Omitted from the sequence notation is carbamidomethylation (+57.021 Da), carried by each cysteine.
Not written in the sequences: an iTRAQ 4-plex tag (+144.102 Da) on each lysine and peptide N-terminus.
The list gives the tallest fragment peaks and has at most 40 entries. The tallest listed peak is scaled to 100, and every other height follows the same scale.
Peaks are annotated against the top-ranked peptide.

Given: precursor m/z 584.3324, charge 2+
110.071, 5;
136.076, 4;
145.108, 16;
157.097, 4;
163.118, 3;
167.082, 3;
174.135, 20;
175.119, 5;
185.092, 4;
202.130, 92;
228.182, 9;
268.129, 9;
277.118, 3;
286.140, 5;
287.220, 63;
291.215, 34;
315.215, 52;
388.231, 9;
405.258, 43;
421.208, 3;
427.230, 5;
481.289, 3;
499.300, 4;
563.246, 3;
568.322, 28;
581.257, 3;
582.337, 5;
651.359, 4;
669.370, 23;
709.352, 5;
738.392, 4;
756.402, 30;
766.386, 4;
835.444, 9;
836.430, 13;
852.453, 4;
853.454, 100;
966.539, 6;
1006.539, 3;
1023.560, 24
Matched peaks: 136.076 (imm. Y), 145.108 (whole tag), 157.097 (internal PS-CO), 167.082 (internal PS-H2O), 174.135 (a1), 185.092 (internal PS), 202.130 (b1), 268.129 (internal PST-H2O), 286.140 (internal PST), 287.220 (a2), 291.215 (y1), 315.215 (b2), 388.231 (y2-NH3), 405.258 (y2), 427.230 (y6++), 481.289 (b4-H2O), 499.300 (b4), 563.246 (internal PSTYN), 568.322 (y3), 582.337 (b5-H2O), 651.359 (y4-H2O), 669.370 (y4), 738.392 (y5-H2O), 756.402 (y5), 835.444 (y6-H2O), 836.430 (y6-NH3), 853.454 (y6), 966.539 (y7)
What it could be:
1) GLPSTYNK, 99%
Modifications: only the fixed ones
Formula: C47[13C]6H86N12[15N]2O15
Theoretical neutral mass: 1166.6539 Da
Error: -3.1 ppm
Matched intensity: 89%
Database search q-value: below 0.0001
Source protein: Argininosuccinate lyase (Asl, Q91YI0)
Position in protein: 316-323
Observed mass: 1166.650 Da
Order not fixed by the main ion series: none

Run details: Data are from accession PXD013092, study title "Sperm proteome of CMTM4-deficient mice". Sample species: Mus musculus. The digest was prepared with trypsin. For these measurements the instrument was Q Exactive.